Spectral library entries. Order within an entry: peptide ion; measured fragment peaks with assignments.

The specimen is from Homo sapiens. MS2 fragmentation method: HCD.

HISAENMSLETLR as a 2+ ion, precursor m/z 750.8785
(110.072,85) immonium H
(110.079,3)
(111.541,4)
(117.335,2)
(129.103,2)
(138.067,4)
(175.120,12) y1+
(176.182,2)
(178.134,30)
(206.129,3)
(223.156,100) a2+
(251.151,50) b2+
(290.162,5)
(294.181,3)
(320.169,3) b3-H2O+
(362.259,3)
(389.250,4) y3+
(446.200,10)
(518.295,4) y4+
(562.187,3)
(606.261,3)
(629.463,3)
(718.413,4) y6+
(1163.579,4) y10+
(1250.606,56) y11+
(1398.158,5)
(1442.793,4)
Confidence in the match: 0.99

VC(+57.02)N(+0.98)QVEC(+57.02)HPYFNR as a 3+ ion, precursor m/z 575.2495
(120.081,3) immonium F
(129.103,9)
(133.043,14) immonium C(cam)
(133.061,4)
(143.118,8)
(147.113,4)
(175.119,8) y1+
(198.088,4)
(211.108,3)
(216.098,4) internal-N(+0.98)Q-CO
(228.136,5) internal-QV
(230.060,3)
(232.112,13) a2+
(243.080,14)
(244.093,27) internal-N(+0.98)Q
(260.107,17) b2+
(272.071,3)
(276.065,6) internal-C(+57.02)N(+0.98)
(289.162,4) y2+
(293.092,3)
(298.097,3) internal-C(+57.02)H
(343.161,4) internal-N(+0.98)QV
(348.678,9) y5++
(371.138,3)
(387.098,3)
(404.126,13) internal-C(+57.02)N(+0.98)Q
(417.207,4) y6++
(427.250,3)
(436.231,9) y3+
(448.220,2)
(460.727,3)
(461.233,6)
(497.223,10) y7++
(536.557,6)
(542.230,8) y12+++
(552.738,11) y8-H2O++
(561.746,12) y8++
(596.266,3)
(599.295,9) y4+
(611.276,23) y9++
(661.840,3)
(666.796,22) y10-NH3++
(675.302,18) y10++
(679.317,3) y5-NH3+
(696.347,100) y5+
(698.343,3)
(724.315,8) y11-NH3++
(732.821,41) y11++
(741.301,3)
(769.294,7)
(803.832,3) y12-H2O++
(804.319,12) y12-NH3++
(806.411,3)
(812.836,21) y12++
(833.410,23) y6+
(904.452,10)
(920.447,7)
(921.452,10)
(929.330,6)
(975.532,3)
(993.438,21) y7+
(1122.487,19) y8+
(1221.551,15) y9+
(1224.596,2)
Confidence in the match: 0.90
Next best: VC(+57.02)NQ(+0.98)VEC(+57.02)HPYFNR, 0.10